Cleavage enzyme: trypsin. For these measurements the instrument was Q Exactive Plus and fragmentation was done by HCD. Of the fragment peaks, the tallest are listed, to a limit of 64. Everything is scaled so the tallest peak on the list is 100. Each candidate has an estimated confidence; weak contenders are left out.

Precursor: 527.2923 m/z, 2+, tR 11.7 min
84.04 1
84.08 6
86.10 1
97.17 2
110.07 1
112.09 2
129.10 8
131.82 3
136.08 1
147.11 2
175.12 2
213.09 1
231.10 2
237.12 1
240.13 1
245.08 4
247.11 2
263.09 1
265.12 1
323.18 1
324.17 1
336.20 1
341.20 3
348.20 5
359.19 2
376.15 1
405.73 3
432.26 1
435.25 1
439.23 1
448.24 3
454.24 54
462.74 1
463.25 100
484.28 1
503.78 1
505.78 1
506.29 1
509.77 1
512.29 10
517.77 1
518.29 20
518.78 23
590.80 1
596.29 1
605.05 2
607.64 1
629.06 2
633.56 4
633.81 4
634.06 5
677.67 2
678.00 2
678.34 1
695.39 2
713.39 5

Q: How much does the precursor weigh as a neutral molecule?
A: The expression (m/z − 1.00728) × 2 evaluates to 1052.570 Da.

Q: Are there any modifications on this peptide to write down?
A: Negative.

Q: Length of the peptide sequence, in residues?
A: Its length is 9 residues.

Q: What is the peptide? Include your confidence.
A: SPRPTRPDK (0.85); another sequence or form (0.15)

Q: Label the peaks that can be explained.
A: 454.24 (b8++), 518.78 (prec-NH3++), 518.29 (prec-H2O++), 129.10 (y1-H2O), 84.08 (immonium K-NH3), 713.39 (y6), 348.20 (b6++), 341.20 (b3), 147.11 (y1), 359.19 (y3), 695.39 (b6), 112.09 (immonium R-NH3), 435.25 (y7++), 324.17 (b3-NH3), 323.18 (b3-H2O)

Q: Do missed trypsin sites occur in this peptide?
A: Zero.